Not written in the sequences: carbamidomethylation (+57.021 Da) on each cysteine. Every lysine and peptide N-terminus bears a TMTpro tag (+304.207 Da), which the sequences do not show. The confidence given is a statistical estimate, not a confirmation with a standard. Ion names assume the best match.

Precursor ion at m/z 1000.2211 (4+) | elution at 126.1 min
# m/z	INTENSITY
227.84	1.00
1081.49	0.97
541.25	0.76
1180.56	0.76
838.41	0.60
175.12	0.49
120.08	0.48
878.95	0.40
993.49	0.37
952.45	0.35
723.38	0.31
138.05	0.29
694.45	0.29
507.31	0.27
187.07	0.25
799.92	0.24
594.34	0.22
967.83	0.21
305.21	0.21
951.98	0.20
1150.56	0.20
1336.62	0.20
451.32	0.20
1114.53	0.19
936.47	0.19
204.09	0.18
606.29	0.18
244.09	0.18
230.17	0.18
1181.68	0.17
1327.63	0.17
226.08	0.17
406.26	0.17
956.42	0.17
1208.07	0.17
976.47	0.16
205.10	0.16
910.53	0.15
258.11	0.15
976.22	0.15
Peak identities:
y1	175.12
y3	694.45
y5	910.53
y8	1181.68
y12++	799.92
y14++	878.95
y15++	936.47
y16++	993.49
y18++	1114.53
b1	406.26
b2	507.31
b3	594.34
b4	723.38
b5	838.41
b6	952.45
b7	1081.49
b8	1180.56
b9	1327.63
int GE	187.07
int FG	205.10
int NE-H2O	226.08
int NE	244.09
int GEA	258.11
Imm-F	120.08
intact tag	305.21
Interpretation: TTSEDNEVFGEADANQNN[+0.9840]GTSSQDTAVTDSKR - 95%
Formula: C149[13C]14H259N43[15N]4O69
Precursor error: -0.0 ppm
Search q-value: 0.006
Measured neutral mass: 3996.855 Da
Order taken from the database: G10-A14, N15-Q16, G19-T20, S21-D24, T25-V27, T28-D29, S30-K31

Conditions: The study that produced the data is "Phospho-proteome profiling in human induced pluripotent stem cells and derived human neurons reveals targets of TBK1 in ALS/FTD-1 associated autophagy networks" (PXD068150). Sample organism: Homo sapiens. Conditions of this sample: method: TMTpro 18-plex, Orbitrap HCD MS2. For digestion, trypsin was used. Peptides were fragmented with HCD.